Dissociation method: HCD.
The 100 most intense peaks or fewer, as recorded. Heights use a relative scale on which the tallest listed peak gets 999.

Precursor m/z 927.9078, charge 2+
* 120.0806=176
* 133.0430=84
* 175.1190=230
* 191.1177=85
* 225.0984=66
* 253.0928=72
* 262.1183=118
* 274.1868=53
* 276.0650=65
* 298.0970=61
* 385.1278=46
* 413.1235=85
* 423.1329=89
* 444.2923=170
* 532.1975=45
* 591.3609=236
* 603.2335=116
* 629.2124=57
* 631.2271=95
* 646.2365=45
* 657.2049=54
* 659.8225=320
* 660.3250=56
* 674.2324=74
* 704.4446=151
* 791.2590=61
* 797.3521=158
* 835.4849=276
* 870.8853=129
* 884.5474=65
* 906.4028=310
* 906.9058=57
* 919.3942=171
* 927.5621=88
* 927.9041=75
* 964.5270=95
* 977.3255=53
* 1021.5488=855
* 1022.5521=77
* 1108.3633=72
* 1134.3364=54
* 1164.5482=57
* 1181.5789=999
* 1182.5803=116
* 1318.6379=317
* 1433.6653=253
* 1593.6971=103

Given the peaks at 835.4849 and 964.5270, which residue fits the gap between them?
Gap 129.0421: glutamate (E), residue mass 129.0426.

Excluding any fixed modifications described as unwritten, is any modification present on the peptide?
Yes (carbamylation on the N-terminus, carbamidomethylation on C3 and carbamidomethylation on C6).

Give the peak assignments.
120.0806 imm(F), 133.0430 imm(C(cam)), 175.1190 y1+, 225.0984 internal DH-CO, 253.0928 internal DH, 262.1183 b2+, 274.1868 y2+, 276.0650 internal C[+57.0215]D, 298.0970 internal HC[+57.0215], 413.1235 internal C[+57.0215]DH, 423.1329 internal FC[+57.0215]D, 444.2923 y4+, 591.3609 y5+, 646.2365 a5+, 659.8225 y11++, 660.3250 y11++ M+1, 674.2324 b5+, 704.4446 y6+, 797.3521 y13++, 835.4849 y7+, 870.8853 y14++, 919.3942 precursor-NH3++, 927.9041 precursor++, 964.5270 y8+, 1021.5488 y9+, 1022.5521 y9+ M+1, 1164.5482 y10-NH3+, 1181.5789 y10+, 1182.5803 y10+ M+1, 1318.6379 y11+, 1433.6653 y12+, 1593.6971 y13+

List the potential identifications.
[+43.0058]-AFC[+57.0215]DHC[+57.0215]GEMLFGLVR
Confidence: almost certain, 99%